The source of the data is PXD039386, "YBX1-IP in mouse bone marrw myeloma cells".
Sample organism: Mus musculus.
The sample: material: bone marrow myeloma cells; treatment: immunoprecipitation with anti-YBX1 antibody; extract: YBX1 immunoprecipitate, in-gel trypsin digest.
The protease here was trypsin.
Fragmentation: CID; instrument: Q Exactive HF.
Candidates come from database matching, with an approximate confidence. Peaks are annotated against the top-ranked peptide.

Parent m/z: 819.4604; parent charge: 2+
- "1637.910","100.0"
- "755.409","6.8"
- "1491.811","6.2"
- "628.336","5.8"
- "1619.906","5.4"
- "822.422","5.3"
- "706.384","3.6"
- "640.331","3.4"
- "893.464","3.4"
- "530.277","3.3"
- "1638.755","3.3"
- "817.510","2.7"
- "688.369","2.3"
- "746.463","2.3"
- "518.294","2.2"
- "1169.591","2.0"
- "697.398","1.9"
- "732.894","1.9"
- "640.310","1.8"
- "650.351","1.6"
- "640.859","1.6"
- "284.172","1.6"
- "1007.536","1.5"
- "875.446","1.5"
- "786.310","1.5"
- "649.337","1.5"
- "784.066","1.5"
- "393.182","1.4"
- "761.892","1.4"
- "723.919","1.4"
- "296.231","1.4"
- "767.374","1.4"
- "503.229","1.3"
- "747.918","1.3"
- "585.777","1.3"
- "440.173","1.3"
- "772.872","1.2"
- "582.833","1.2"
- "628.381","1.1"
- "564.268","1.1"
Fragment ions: y2 (284.172); y6 (628.336); y11-H2O^2+ (640.331); y11^2+ (649.337); y13^2+ (755.409); y7 (822.422); y8-H2O (875.446); y8 (893.464); y10 (1169.591); b13 (1491.811); prec (1637.910)
Candidates:
1. KVIQYLAH[+57.0215]VASSHK: 90%
Monoisotopic mass: 1636.9049 Da | Intensity explained: 71% | Backbone bonds with an ion: 8 of 13 | Neutral mass: 1636.906 Da